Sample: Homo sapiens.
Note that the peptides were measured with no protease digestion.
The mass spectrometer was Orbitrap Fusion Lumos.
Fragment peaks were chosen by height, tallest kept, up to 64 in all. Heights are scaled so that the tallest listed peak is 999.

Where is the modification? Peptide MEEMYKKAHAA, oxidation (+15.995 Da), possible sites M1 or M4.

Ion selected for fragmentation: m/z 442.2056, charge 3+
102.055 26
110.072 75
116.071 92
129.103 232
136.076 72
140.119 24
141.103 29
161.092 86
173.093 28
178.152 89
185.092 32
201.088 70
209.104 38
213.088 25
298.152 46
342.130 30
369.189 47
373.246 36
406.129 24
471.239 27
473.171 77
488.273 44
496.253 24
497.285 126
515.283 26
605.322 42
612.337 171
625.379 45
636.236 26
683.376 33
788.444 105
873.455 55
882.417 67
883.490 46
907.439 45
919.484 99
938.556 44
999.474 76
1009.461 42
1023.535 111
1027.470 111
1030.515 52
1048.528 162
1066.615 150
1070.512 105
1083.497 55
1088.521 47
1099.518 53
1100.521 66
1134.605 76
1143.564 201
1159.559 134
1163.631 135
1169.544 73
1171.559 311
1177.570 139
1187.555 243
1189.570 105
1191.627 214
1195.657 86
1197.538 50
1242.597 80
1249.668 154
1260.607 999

A modification at M1 accounts for y8 at 919.484, y9 at 1048.528 and y10 at 1177.570, whereas one at M4 does not. The modification is on M1: M(ox)EEMYKKAHAA.

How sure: 0.99
Ion assignments:
- Imm-E, 102.055
- Imm-H, 110.072
- Imm-Y, 136.076
- y2, 161.092
- b2-CH4SO, 213.088
- y3, 298.152
- b3-CH4SO, 342.130
- y4, 369.189
- b3, 406.129
- b4-CH4SO, 473.171
- y5, 497.285
- y6, 625.379
- b5-CH4SO, 636.236
- y7, 788.444
- y8, 919.484
- a8, 999.474
- b8, 1027.470
- y9-H2O, 1030.515
- y9, 1048.528
- b9-CH4SO, 1100.521
- y10-H2O, 1159.559
- b10-CH4SO, 1171.559
- y10, 1177.570